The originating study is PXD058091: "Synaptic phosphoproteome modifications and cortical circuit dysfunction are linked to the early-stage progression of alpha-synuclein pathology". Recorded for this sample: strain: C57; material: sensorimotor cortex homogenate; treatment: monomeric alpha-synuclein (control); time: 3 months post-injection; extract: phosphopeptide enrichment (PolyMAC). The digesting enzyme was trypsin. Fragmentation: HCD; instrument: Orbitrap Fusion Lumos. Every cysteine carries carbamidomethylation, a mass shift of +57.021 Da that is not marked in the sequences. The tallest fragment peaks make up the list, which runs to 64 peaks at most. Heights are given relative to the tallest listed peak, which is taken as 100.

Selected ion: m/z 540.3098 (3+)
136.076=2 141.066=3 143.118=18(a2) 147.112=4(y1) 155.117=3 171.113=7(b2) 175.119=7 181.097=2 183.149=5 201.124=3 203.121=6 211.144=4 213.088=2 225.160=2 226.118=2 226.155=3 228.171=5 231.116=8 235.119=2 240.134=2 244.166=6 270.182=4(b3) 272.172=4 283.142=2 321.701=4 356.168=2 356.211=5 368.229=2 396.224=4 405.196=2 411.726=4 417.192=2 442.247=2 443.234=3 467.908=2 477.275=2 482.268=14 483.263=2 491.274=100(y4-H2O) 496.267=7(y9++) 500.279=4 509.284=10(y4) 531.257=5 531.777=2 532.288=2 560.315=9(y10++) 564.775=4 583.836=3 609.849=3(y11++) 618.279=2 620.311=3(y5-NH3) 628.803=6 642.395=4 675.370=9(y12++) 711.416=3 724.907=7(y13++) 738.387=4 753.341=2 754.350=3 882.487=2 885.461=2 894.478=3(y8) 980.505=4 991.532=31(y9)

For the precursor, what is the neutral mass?
1617.908 Da [(m/z − 1.00728) × 3].

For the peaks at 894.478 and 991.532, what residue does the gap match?
The gap comes to 97.054. The residue that fits is proline (P), residue mass 97.053.

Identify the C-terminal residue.
That is lysine (K).

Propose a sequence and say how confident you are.
GLVMVKPGSIQPHQK
P(correct): 99%